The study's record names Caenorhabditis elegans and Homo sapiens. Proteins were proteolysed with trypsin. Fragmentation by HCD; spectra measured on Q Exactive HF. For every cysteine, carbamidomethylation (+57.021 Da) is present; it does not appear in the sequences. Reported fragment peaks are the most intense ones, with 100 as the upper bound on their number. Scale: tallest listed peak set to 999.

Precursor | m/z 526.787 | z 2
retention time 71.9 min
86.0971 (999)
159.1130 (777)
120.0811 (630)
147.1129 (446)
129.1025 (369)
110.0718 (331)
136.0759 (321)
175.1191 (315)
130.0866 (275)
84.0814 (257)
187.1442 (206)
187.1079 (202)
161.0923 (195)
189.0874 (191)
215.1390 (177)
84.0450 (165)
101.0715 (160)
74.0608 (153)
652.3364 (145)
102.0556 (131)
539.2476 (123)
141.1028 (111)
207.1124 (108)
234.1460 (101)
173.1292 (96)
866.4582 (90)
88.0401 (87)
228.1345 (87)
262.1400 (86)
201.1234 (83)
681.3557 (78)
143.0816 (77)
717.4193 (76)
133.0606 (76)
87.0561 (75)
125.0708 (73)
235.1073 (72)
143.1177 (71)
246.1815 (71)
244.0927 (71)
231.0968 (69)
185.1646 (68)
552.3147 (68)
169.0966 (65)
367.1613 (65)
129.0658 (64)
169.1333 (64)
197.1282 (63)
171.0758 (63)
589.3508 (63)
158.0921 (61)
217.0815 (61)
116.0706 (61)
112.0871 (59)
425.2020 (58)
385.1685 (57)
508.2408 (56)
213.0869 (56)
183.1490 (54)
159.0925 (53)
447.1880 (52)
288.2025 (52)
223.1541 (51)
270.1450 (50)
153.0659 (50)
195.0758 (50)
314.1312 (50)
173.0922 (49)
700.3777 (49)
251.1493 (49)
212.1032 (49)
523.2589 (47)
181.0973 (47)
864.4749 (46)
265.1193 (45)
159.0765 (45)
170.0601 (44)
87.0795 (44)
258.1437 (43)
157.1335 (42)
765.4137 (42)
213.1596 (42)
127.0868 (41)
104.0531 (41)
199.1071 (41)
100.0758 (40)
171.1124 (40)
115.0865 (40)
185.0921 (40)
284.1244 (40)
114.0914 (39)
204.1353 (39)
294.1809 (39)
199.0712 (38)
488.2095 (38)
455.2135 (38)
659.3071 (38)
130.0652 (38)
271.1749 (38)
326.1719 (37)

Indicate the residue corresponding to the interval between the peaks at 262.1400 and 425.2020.
A residue mass of 163.0633, that of tyrosine (Y), matches the observed gap of 163.0620.

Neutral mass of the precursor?
Computed: 1051.559 Da. Method: (m/z − 1.00728) × 2.

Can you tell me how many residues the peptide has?
Number of residues: 9.

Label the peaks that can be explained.
  147.1129 y1
  262.1400 y2
  425.2020 y3
  539.2476 y4
  652.3364 y5
  765.4137 y6
  866.4582 y7
  187.1079 b2
  129.1025 y1-H2O
  130.0866 y1-NH3
  169.0966 b2-H2O
  270.1450 b3-H2O
  159.1130 a2
  74.0608 immonium T
  84.0814 immonium K-NH3
  86.0971 immonium L/I
  87.0561 immonium N
  88.0401 immonium D
  136.0759 immonium Y

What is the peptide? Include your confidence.
SVTIINYDK
Certainty: 99%

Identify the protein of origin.
Nuclear RNAi defective-3 protein (nrde-3, Q21691, Caenorhabditis elegans), residues 608 to 616.

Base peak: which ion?
Ion immonium L/I is the peak at m/z 86.0971: the immonium ion of leucine or isoleucine.